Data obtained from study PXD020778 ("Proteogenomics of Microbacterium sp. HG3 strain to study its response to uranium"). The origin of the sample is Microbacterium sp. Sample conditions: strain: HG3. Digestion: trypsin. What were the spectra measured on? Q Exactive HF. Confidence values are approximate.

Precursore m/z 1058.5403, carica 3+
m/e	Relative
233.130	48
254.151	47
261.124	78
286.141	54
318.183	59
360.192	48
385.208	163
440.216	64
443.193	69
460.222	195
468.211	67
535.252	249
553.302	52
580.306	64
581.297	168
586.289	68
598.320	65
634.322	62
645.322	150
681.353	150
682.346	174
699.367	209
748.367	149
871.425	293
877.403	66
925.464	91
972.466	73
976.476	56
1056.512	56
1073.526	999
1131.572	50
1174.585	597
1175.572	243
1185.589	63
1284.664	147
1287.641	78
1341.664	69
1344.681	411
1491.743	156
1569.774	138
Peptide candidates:
- EGLANLTPEPYVGLDLFGITPVENVGW[Oxidation]EK, probability 70%
Measured neutral mass: 3172.599 Da
Ion assignments: 535.252: y(4); 634.322: y(5); 748.367: y(6); 877.403: y(7); 976.476: y(8); 1073.526: y(9); 1174.585: y(10); 1287.641: y(11); 1344.681: y(12); 1491.743: y(13); 598.320: b(6); 699.367: b(7); 925.464: b(9); 1185.589: b(11); 1284.664: b(12); 1341.664: b(13); 1569.774: b(15); 460.222: y(3)-H2O; 1056.512: y(9)-NH3; 468.211: b(5)-NH3; 580.306: b(6)-H2O; 581.297: b(6)-NH3; 681.353: b(7)-H2O; 682.346: b(7)-NH3; 233.130: internal-PY-CO; 261.124: internal-PY; 286.141: internal-GLD; 318.183: internal-LFG; 360.192: internal-PYV; 385.208: internal-VGLD; 440.216: internal-PVEN; 586.289: internal-PEPYV; 645.322: internal-PYVGLD